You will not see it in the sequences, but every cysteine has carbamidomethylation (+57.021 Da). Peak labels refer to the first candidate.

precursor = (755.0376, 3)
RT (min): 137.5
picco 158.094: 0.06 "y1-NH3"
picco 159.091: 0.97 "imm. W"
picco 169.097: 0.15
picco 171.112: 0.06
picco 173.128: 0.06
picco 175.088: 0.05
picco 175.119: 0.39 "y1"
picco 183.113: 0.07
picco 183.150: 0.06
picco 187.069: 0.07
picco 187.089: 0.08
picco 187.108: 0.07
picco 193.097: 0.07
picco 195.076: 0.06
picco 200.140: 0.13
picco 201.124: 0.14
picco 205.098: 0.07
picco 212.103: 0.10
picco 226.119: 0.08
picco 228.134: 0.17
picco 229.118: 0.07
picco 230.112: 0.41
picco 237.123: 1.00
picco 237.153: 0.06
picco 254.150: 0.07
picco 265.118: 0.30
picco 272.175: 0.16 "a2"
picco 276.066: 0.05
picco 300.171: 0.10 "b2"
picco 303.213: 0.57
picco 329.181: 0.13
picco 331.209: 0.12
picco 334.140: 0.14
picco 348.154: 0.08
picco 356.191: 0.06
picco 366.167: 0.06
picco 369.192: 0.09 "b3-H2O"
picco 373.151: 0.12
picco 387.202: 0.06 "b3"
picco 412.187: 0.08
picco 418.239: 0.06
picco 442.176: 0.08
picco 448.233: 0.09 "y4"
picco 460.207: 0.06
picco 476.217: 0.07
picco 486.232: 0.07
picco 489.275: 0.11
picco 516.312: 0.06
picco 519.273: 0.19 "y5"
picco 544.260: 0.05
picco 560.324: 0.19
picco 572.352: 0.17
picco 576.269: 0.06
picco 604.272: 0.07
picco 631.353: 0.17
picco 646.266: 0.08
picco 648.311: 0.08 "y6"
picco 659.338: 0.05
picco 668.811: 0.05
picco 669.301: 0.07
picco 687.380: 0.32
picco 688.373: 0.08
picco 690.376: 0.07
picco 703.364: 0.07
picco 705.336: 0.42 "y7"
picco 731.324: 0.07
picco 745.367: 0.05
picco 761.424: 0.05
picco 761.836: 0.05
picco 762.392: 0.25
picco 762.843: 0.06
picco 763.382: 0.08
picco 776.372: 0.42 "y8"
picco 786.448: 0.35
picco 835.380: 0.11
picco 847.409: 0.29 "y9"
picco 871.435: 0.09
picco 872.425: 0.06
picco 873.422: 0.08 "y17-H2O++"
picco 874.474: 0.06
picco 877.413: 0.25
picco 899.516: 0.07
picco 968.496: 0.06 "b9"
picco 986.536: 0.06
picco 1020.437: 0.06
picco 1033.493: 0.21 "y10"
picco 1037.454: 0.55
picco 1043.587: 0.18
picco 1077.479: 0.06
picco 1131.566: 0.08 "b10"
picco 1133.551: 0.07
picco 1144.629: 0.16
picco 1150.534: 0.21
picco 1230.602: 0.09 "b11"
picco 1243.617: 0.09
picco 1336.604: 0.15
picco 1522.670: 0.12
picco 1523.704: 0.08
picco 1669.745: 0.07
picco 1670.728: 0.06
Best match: WLSLPQGEGYVWAAGEAAAMR
Reliability: firm
Close rivals: none
Molecular formula: C103H151N27O29S
Calculated mass: 2262.0892 Da
Error: +0.8 ppm
Matched intensity: 27%
Bonds covered: 12 of 20
Species: Cupriavidus metallidurans
Residues whose order the peaks leave open: W1-L2, L4-G9, A18-M20
Probably mixed in: TYTQVFGEWLCDMAAADKR, charge 3, m/z 754.69; its peaks: b2 265.118, y2 303.213, b3 366.167, y3 418.239, y4 489.275, y6 631.353, y7 762.392, y9 1037.454, y10 1150.534, y13 1522.670, y14 1669.745

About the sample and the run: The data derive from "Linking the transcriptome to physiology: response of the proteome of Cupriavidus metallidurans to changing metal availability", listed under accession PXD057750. The biological source of the sample is Cupriavidus metallidurans CH34. Recorded for this sample: medium: Tris-buffered mineral salt medium with sodium gluconate. The digest was prepared with trypsin. Fragment spectra were generated by HCD and measured on Orbitrap Exploris 480.